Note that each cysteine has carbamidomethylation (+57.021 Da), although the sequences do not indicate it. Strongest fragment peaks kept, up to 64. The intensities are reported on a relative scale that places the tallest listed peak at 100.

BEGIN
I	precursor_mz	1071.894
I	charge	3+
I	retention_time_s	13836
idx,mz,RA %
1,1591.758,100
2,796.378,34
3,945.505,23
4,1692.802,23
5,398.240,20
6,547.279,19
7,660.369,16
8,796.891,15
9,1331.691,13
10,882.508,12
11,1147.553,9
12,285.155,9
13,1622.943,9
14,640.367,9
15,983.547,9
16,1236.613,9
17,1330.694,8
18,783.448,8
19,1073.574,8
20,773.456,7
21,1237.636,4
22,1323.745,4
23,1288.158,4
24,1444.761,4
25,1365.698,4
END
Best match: GGAVLLEPVMKVEVVTPEEYQGDILGDLSR (highly likely)
Theoretical neutral mass: 3212.6639 Da | Explained intensity: 76% | Cleavages seen: 12 of 29 | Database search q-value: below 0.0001 | Protein's organism: Pseudomonas putida | Precursor neutral mass: 3212.660 Da
Ions assigned:
547.279,y5
660.369,y6
773.456,y7
945.505,y9
1073.574,y10
1236.613,y11
1591.758,y14
796.378,y14^2+
1692.802,y15
285.155,b4
398.240,b5
640.367,b7
1323.745,b13
1622.943,b16

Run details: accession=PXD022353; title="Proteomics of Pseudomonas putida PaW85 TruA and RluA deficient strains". In terms of species, the sample is from Pseudomonas putida KT2440. Sample conditions: strain: PaW85 (KT2440 isogenic); material: whole cells; genotype: rluA deletion; medium: M9 glucose + casamino acids; time: mid-log phase. Digestion was done with trypsin. Instrument of acquisition: LTQ Orbitrap XL.